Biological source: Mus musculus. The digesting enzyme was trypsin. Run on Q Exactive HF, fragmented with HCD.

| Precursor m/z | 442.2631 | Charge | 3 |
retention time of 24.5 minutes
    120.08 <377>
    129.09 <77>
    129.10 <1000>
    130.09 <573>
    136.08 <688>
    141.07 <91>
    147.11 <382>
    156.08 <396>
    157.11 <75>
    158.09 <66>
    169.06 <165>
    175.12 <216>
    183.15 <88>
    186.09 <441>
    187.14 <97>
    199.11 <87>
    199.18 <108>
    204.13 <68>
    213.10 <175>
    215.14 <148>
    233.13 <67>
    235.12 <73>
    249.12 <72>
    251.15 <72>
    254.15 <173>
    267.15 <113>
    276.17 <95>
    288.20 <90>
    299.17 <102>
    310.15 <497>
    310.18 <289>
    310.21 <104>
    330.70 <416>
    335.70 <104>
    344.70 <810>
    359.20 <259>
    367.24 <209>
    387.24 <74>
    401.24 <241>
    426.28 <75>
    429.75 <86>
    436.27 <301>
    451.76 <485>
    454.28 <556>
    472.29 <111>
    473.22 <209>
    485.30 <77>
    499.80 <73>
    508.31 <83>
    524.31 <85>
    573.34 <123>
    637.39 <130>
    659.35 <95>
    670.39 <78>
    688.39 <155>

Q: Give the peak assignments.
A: 129.10 = y1-H2O; 130.09 = y1-NH3; 136.08 = immonium Y; 147.11 = y1; 175.12 = b3-H2O²⁺; 187.14 = int. LT-CO; 215.14 = int. LT; 235.12 = int. PH; 251.15 = int. HL; 276.17 = b5²⁺; 310.18 = y2; 335.70 = b6-H2O²⁺; 344.70 = b6²⁺; 401.24 = b7²⁺; 426.28 = a4; 451.76 = b8²⁺; 454.28 = b4; 508.31 = b9²⁺; 524.31 = y4; 637.39 = y5; 688.39 = b6

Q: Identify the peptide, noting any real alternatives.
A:
1. RPLSPHLTIYK (near certain)